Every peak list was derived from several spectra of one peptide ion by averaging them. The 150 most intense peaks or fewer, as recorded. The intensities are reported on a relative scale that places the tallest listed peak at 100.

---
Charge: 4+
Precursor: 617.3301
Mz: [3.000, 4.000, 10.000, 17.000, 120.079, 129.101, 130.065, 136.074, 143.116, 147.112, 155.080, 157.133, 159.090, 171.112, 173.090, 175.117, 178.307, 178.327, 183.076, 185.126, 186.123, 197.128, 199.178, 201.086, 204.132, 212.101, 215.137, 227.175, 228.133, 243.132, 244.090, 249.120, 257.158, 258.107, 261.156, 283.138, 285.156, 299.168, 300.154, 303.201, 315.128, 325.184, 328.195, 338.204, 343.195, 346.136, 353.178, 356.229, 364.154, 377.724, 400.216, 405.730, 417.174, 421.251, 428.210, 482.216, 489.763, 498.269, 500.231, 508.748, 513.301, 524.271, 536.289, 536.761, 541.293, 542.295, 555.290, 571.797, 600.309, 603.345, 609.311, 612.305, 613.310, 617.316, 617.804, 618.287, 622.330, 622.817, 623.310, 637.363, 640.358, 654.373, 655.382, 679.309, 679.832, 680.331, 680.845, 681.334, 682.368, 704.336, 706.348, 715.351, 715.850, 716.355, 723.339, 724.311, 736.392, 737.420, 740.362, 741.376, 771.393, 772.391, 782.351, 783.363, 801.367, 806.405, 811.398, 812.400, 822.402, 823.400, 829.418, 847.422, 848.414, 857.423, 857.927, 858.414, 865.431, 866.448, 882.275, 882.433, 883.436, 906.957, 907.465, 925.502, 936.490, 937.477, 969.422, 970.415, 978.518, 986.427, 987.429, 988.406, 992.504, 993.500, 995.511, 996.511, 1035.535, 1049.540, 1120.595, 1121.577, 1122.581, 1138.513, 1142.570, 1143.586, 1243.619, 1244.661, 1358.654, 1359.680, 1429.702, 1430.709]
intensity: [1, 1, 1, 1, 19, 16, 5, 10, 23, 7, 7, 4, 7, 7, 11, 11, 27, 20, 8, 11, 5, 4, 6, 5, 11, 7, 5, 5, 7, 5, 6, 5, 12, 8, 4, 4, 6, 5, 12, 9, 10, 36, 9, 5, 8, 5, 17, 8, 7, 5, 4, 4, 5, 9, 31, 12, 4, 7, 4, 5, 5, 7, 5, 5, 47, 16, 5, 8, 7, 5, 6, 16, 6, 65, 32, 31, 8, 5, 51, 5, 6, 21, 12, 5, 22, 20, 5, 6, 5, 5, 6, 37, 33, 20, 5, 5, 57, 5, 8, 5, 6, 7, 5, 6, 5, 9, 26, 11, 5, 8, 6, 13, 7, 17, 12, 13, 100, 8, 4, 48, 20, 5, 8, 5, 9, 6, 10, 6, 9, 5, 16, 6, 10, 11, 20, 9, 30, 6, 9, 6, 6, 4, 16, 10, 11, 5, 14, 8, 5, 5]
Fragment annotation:
| m/z | ion |
|---|---|
| 120.079 | imm(F) |
| 129.101 | y1-H2O |
| 143.116 | int GI-CO |
| 147.112 | y1 |
| 157.133 | a2 |
| 171.112 | int GI |
| 185.126 | b2 |
| 186.123 | y2-H2O |
| 199.178 | int LI-CO |
| 204.132 | y2 |
| 227.175 | int LI |
| 228.133 | int GGI |
| 244.090 | int DQ |
| 249.120 | int TF |
| 261.156 | int FI |
| 285.156 | int GGGI |
| 299.168 | int GGIA |
| 300.154 | b3 |
| 303.201 | y3 |
| 315.128 | int ADQ |
| 400.216 | y4-H2O |
| 428.210 | b4 |
| 498.269 | y10++ |
| 513.301 | a5 |
| 524.271 | b5-NH3 |
| 541.293 | b5 |
| 542.295 | b5 isotope |
| 555.290 | y5 |
| 571.797 | y11++ |
| 612.305 | y6 |
| 613.310 | y6 isotope |
| 617.316 | p++++ |
| 622.330 | y12++ |
| 654.373 | b6 |
| 655.382 | b6 isotope |
| 679.832 | y13++ |
| 680.331 | y13++ isotope |
| 706.348 | y14-H2O++ |
| 715.351 | y14++ |
| 715.850 | y14++ isotope |
| 716.355 | y14++ 2nd isotope |
| 723.339 | y7-NH3 |
| 740.362 | y7 |
| 741.376 | y7 isotope |
| 811.398 | y8 |
| 812.400 | y8 isotope |
| 848.414 | y18-H2O++ |
| 857.423 | y18++ |
| 857.927 | y18++ isotope |
| 858.414 | y18++ 2nd isotope |
| 882.433 | y9 |
| 883.436 | y9 isotope |
| 906.957 | y19++ |
| 907.465 | y19++ isotope |
| 995.511 | y10 |
| 996.511 | y10 isotope |
| 1142.570 | y11 |
| 1143.586 | y11 isotope |
| 1243.619 | y12 |
| 1358.654 | y13 |
| 1359.680 | y13 isotope |
| 1429.702 | y14 |
| 1430.709 | y14 isotope |
Sequence: IADQLIVGGGIAN[+0.9840]TFIAAQGHDVGK
Estimated probability: 0.99
Calculated mass: 2465.2914 Da
Bond coverage: 19 of 24

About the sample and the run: Sampled organism(s): Escherichia coli. Peptides were fragmented with HCD.